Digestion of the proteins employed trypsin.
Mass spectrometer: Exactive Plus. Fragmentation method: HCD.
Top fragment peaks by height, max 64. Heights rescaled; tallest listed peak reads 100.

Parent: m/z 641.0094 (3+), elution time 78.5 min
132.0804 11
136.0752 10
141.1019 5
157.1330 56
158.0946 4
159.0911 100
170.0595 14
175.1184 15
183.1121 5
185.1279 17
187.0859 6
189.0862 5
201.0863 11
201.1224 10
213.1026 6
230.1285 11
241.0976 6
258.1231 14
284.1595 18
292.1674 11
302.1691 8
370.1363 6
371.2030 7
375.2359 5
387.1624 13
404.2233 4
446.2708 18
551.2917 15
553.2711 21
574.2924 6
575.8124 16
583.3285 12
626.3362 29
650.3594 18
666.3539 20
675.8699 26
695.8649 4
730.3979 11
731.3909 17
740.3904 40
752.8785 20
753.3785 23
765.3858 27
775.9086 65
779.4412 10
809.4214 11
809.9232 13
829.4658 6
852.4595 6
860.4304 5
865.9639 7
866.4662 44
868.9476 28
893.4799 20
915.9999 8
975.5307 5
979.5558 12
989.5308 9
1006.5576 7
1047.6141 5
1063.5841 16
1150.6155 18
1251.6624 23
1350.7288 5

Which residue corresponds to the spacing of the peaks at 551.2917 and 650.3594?
The gap amounts to 99.0677; the matching residue is valine (V) at residue mass 99.0684.

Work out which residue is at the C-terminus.
Arginine [R].

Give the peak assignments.
157.13 (a2), 159.09 (immonium W), 175.12 (y1), 183.11 (VT-18 internal), 185.13 (b2), 189.09 (TS internal), 201.09 (AE internal), 201.12 (VT internal), 230.13 (WA-28 internal), 258.12 (WA internal), 371.20 (b3), 387.16 (WAE internal), 404.22 (y3), 551.29 (y4), 553.27 (b5-18), 575.81 (y10^2), 626.34 (y11^2), 650.36 (y5), 675.87 (y12^2), 731.39 (y13-18^2), 740.39 (y13^2), 765.39 (y6), 775.91 (y14^2), 860.43 (y15-17^2), 868.95 (y15^2), 893.48 (y7), 989.53 (y8-17), 1006.56 (y8), 1063.58 (y9), 1150.62 (y10), 1251.66 (y11), 1350.73 (y12)

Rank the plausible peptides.
ALWAEVTSGLKDVFQTR, 99%

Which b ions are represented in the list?
b2 and b3.

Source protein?
Tritium exchange subunit (Moth_0019, Q2RMI0), residues 37 to 53 (other genes whose proteins hold it: 1).

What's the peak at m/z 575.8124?
The peak at m/z 575.8124 comes from y10^2, that is, the last 10 residues (SGLKDVFQTR), charge 2+.

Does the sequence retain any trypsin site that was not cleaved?
The chain stayed uncut after K11, which makes 1.